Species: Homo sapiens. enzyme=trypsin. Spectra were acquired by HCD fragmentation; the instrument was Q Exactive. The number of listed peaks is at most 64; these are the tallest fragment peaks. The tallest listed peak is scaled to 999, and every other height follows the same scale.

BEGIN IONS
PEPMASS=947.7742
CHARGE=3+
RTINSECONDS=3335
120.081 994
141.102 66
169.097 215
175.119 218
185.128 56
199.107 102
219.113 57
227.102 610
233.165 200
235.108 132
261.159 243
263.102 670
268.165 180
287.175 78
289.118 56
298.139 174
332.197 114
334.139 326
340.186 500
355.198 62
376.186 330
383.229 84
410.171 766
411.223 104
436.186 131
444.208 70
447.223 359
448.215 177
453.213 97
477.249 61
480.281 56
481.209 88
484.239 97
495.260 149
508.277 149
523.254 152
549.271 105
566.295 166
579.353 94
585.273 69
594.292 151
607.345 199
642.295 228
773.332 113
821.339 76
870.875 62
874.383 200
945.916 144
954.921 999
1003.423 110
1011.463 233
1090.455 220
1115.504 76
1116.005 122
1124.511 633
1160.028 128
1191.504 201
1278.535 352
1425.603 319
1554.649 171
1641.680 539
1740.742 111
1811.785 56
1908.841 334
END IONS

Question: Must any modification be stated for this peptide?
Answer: Yes. Present: deamidation on N2.

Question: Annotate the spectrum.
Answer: 175.119 = y1 | 448.215 = y4 | 585.273 = y5 | 642.295 = y6 | 773.332 = y7 | 874.383 = y8 | 1003.423 = y9 | 1090.455 = y10 | 1191.504 = y11 | 1278.535 = y12 | 1425.603 = y13 | 1554.649 = y14 | 1641.680 = y15 | 821.339 = y15++ | 1740.742 = y16 | 870.875 = y16++ | 1811.785 = y17 | 1908.841 = y18 | 954.921 = y18++ | 1011.463 = y19++ | 1124.511 = y21++ | 1160.028 = y22++ | 263.102 = b2 | 410.171 = b3 | 523.254 = b4 | 594.292 = b5 | 945.916 = y18-H2O++ | 1115.504 = y21-H2O++ | 1116.005 = y21-NH3++ | 235.108 = a2 | 495.260 = a4 | 566.295 = a5 | 141.102 = AP-CO internal | 169.097 = AP internal | 185.128 = LA internal | 199.107 = PE-CO internal | 227.102 = PE internal | 233.165 = FL-CO internal | 261.159 = FL internal | 268.165 = PAV internal | 298.139 = APE internal | 332.197 = FLA internal | 340.186 = PEL internal | 355.198 = PAVS internal | 376.186 = N[+0.9840]FL internal | 411.223 = LAPE internal | 447.223 = N[+0.9840]FLA internal | 484.239 = PAVSE internal | 508.277 = PELPA internal | 607.345 = PELPAV internal | 120.081 = F immonium

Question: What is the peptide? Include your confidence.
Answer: FN[+0.9840]FLAPELPAVSEFSTSETMGHSADR (almost certain, 98%)

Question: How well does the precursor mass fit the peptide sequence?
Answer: Calculation gives m/z 947.7727, hence an error of +1.6 ppm.

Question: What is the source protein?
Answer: Trifunctional enzyme subunit beta, mitochondrial (HADHB, P55084), residues 204 to 229.

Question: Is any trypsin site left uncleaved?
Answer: It has none.

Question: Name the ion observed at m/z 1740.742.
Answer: Ion y16 is the peak at m/z 1740.742: the last 16 residues (VSEFSTSETMGHSADR), charge 1+.